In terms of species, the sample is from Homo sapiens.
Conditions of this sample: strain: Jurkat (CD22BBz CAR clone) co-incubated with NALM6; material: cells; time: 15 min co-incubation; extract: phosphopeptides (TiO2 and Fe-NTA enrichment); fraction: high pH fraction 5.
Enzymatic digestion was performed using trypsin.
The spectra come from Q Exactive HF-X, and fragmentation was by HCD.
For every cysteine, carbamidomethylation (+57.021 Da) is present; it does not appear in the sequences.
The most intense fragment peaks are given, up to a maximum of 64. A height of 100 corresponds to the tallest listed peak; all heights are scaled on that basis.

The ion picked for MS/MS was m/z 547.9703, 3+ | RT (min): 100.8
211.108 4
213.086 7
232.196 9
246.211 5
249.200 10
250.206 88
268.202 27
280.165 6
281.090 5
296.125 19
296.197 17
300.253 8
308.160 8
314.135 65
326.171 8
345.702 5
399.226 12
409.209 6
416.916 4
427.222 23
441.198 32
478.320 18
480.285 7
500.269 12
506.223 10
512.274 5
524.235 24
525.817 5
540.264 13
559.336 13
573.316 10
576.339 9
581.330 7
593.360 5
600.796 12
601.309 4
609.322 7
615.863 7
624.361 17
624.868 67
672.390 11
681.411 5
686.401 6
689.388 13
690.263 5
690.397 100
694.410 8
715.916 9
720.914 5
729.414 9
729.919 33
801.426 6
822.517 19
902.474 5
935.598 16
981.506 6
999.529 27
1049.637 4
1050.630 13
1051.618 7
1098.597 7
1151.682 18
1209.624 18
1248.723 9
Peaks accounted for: 213.086 int PD, 232.196 y2-H2O, 246.211 int LK[Label:2H(4)], 250.206 y2, 281.090 b2, 296.125 int PTD-H2O, 296.197 b3-H3PO4, 314.135 int PTD, 326.171 int PDL, 345.702 y6²⁺, 416.916 y11³⁺, 427.222 int LPTD, 441.198 int PDLD, 478.320 y4, 525.817 y9²⁺, 540.264 int PDLDV, 559.336 int PTDLK[Label:2H(4)], 576.339 y10²⁺, 609.322 b6-H3PO4, 615.863 y11-H2O²⁺, 624.868 y11²⁺, 672.390 y6-H2O, 681.411 y12²⁺, 690.397 y6, 715.916 y13-H3PO4²⁺, 822.517 y7, 935.598 y8, 1050.630 y9, 1151.682 y10, 1248.723 y11
Proposed sequence: LS[Phospho]LPTDLK[Label:2H(4)]PDLDVK[Label:2H(4)] (99%)
Calculated mass: 1640.8878 Da | Error: +0.8 ppm | Explained intensity: 64% | Bonds covered: 9 of 13 | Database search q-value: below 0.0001 | From protein: Syntaxin-binding protein 5 (STXBP5, Q5T5C0) | Precursor neutral mass: 1640.889 Da